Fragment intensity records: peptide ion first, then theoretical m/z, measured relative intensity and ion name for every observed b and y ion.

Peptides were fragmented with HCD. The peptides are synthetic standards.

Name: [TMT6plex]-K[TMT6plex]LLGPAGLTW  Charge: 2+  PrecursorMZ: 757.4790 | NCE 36
205.097 = 11 y1,
306.145 = 16 y2,
484.339 = 4 b5²⁺,
519.857 = 27 b6²⁺,
548.368 = 100 b7²⁺,
587.428 = 14 b1,
604.910 = 46 b8²⁺,
644.340 = 2 y6,
655.434 = 21 b9²⁺,
700.512 = 11 b2,
701.362 = 2 y7,
813.596 = 13 b3,
870.618 = 12 b4,
1038.708 = 6 b6,
1095.729 = 13 b7,
1208.813 = 6 b8,
1309.861 = 1 b9

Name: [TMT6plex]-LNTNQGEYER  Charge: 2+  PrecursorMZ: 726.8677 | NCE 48
175.119 = 100 y1,
304.162 = 11 y2,
343.254 = 47 b1,
457.297 = 42 b2,
467.225 = 27 y3,
558.345 = 25 b3,
653.289 = 12 y5,
672.388 = 28 b4,
781.348 = 6 y6,
800.446 = 10 b5,
857.468 = 13 b6,
895.390 = 5 y7,
986.510 = 5 b7,
996.438 = 4 y8,
1110.481 = 2 y9

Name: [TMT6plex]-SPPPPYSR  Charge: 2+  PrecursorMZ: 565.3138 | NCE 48
175.119 = 67 y1,
261.637 = 5 y4²⁺,
262.151 = 11 y2,
310.164 = 22 y5²⁺,
317.202 = 100 b1,
358.690 = 11 y6²⁺,
407.216 = 3 y7²⁺,
414.255 = 47 b2,
425.214 = 4 y3,
522.267 = 29 y4,
619.320 = 49 y5,
716.373 = 46 y6,
813.425 = 54 y7

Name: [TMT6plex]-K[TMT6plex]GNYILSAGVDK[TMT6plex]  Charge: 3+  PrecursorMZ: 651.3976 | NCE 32
294.218 = 2 b1²⁺,
295.689 = 1 y3²⁺,
322.728 = 2 b2²⁺,
376.276 = 49 y1,
379.750 = 11 b3²⁺,
461.282 = 54 b4²⁺,
491.303 = 32 y2,
517.824 = 100 b5²⁺,
574.366 = 91 b6²⁺,
587.428 = 2 b1,
590.371 = 11 y3,
617.882 = 65 b7²⁺,
647.393 = 54 y4,
653.400 = 26 b8²⁺,
681.911 = 32 b9²⁺,
718.430 = 32 y5,
731.445 = 13 b10²⁺,
758.492 = 2 b3,
788.959 = 24 b11²⁺,
805.462 = 56 y6,
918.546 = 37 y7,
921.556 = 6 b4,
1031.630 = 7 y8,
1034.640 = 9 b5,
1147.724 = 6 b6,
1234.756 = 2 b7

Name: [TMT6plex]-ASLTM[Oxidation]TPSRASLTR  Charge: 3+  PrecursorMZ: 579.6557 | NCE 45
175.119 = 100 y1,
276.167 = 9 y2,
301.207 = 32 b1,
352.214 = 9 y6²⁺,
388.239 = 81 b2,
389.251 = 16 y3,
395.730 = 2 y7²⁺,
444.257 = 77 y8²⁺,
476.283 = 16 y4,
494.780 = 9 y9²⁺,
501.323 = 51 b3,
547.320 = 35 y5,
595.824 = 1 b9²⁺,
602.371 = 54 b4,
674.858 = 1 b11²⁺,
675.364 = 2 y12²⁺,
703.421 = 3 y6,
731.400 = 14 b12²⁺,
749.406 = 8 b5,
790.453 = 1 y7,
850.454 = 2 b6,
887.506 = 4 y8,
988.553 = 2 y9

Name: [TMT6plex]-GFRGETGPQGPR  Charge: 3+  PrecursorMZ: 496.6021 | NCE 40
165.100 = 1 y3²⁺,
175.119 = 46 y1,
229.130 = 1 y4²⁺,
272.172 = 19 y2,
277.656 = 27 y5²⁺,
287.192 = 18 b1,
295.684 = 21 b3²⁺,
306.167 = 6 y6²⁺,
324.195 = 4 b4²⁺,
329.193 = 50 y3,
356.690 = 1 y7²⁺,
388.716 = 24 b5²⁺,
434.260 = 31 b2,
439.240 = 15 b6²⁺,
457.252 = 31 y4,
467.751 = 100 b7²⁺,
516.277 = 25 b8²⁺,
527.773 = 3 y10²⁺,
554.305 = 57 y5,
580.307 = 54 b9²⁺,
590.361 = 2 b3,
601.307 = 8 y11²⁺,
608.817 = 34 b10²⁺,
611.326 = 76 y6,
647.383 = 2 b4,
657.344 = 25 b11²⁺,
712.374 = 56 y7,
841.416 = 11 y8,
877.473 = 2 b6,
898.438 = 48 y9,
934.494 = 13 b7,
1159.606 = 3 b9,
1216.627 = 1 b10

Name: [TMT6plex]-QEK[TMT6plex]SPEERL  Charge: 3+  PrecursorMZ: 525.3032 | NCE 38
132.102 = 12 y1,
288.203 = 17 y2,
322.174 = 2 y5²⁺,
358.229 = 8 b1,
417.246 = 43 y3,
422.768 = 12 b3²⁺,
466.284 = 37 b4²⁺,
487.271 = 42 b2,
544.319 = 8 y7²⁺,
579.332 = 100 b6²⁺,
608.840 = 11 y8²⁺,
643.341 = 13 y5,
643.853 = 32 b7²⁺,
730.373 = 4 y6

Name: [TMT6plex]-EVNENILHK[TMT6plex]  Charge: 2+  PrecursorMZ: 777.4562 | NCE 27
359.213 = 44 b1,
376.276 = 100 y1,
458.281 = 18 b2,
513.335 = 76 y2,
572.324 = 10 b3,
598.353 = 16 y8²⁺,
626.419 = 39 y3,
701.367 = 15 b4,
815.410 = 15 b5,
853.546 = 17 y5,
928.494 = 38 b6,
982.588 = 15 y6,
1041.578 = 56 b7,
1096.631 = 19 y7,
1178.637 = 40 b8,
1195.700 = 30 y8

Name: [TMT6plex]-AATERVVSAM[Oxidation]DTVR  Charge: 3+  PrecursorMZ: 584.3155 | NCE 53
175.119 = 100 y1,
274.187 = 35 y2,
301.207 = 35 b1,
372.244 = 45 b2,
375.235 = 56 y3,
379.722 = 29 b5²⁺,
429.256 = 12 b6²⁺,
473.292 = 34 b3,
478.790 = 5 b7²⁺,
490.262 = 10 y4,
522.306 = 12 b8²⁺,
557.825 = 6 b9²⁺,
602.335 = 29 b4,
758.436 = 1 b5,
857.504 = 3 b6

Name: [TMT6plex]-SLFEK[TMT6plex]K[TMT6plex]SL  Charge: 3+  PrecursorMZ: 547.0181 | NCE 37
317.202 = 100 b1,
430.286 = 33 b2,
467.328 = 100 y4²⁺,
532.331 = 33 b5²⁺,
605.384 = 33 y6²⁺,
661.926 = 33 y7²⁺